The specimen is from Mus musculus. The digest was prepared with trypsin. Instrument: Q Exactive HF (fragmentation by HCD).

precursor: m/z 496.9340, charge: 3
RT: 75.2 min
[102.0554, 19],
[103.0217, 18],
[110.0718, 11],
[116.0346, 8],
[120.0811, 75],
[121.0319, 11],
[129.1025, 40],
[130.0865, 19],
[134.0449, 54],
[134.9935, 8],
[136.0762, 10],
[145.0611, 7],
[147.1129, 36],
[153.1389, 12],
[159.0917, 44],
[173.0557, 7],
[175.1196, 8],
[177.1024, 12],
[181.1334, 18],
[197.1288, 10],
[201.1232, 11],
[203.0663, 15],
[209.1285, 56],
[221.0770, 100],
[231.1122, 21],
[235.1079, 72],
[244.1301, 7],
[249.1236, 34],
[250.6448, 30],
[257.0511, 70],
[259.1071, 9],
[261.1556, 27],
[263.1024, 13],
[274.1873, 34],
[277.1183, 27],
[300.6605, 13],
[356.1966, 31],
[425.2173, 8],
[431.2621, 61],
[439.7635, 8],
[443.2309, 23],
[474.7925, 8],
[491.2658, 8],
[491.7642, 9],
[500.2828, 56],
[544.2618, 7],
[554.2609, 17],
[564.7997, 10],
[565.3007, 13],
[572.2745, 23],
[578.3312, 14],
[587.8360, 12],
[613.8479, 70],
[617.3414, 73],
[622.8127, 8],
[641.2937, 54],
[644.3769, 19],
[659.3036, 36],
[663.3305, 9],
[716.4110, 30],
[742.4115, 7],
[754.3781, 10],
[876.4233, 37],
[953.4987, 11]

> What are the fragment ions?
y1 +R = 175.1196, y2 +V = 274.1873, y4 +PE = 500.2828, y4++ = 250.6448, y6 +EI = 742.4115, y10++ = 578.3312, y11++ +A = 613.8479, b2 +DF = 263.1024, b8 = 876.4233, a2 = 235.1079, prec-NH3+++ = 491.2658, E immonium = 102.0554, F immonium = 120.0811

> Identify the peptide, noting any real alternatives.
DFASRGIEIPEVR, almost certain, 99%

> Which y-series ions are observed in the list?
y1, y2, y4, y6, y10 and y11.